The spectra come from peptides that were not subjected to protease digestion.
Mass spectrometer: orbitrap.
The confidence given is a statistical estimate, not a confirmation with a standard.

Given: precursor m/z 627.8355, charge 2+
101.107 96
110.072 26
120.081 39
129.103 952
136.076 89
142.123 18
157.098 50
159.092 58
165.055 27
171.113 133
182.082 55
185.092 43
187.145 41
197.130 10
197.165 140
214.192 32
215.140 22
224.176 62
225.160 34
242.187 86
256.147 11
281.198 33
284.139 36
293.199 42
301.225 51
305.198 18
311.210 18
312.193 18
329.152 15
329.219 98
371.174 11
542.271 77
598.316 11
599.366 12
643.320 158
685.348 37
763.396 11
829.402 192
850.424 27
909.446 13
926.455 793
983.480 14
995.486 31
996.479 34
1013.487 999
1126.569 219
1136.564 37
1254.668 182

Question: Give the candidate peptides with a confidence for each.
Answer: KISPWTGRFY
Est. probability: 0.99

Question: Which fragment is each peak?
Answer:
* 182.082 = y(1)
* 329.152 = y(2)
* 542.271 = y(4)
* 643.320 = y(5)
* 829.402 = y(6)
* 926.455 = y(7)
* 1013.487 = y(8)
* 1126.569 = y(9)
* 242.187 = b(2)
* 329.219 = b(3)
* 224.176 = b(2)-H2O
* 225.160 = b(2)-NH3
* 311.210 = b(3)-H2O
* 312.193 = b(3)-NH3
* 101.107 = a(1)
* 214.192 = a(2)
* 301.225 = a(3)
* 1254.668 = precursor
* 157.098 = internal SP-CO
* 185.092 = internal SP
* 256.147 = internal PW-CO
* 284.139 = internal PW
* 371.174 = internal SPW
* 598.316 = internal PWTGR
* 120.081 = Imm-F
* 136.076 = Imm-Y
* 159.092 = Imm-W

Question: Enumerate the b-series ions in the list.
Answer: b2 and b3.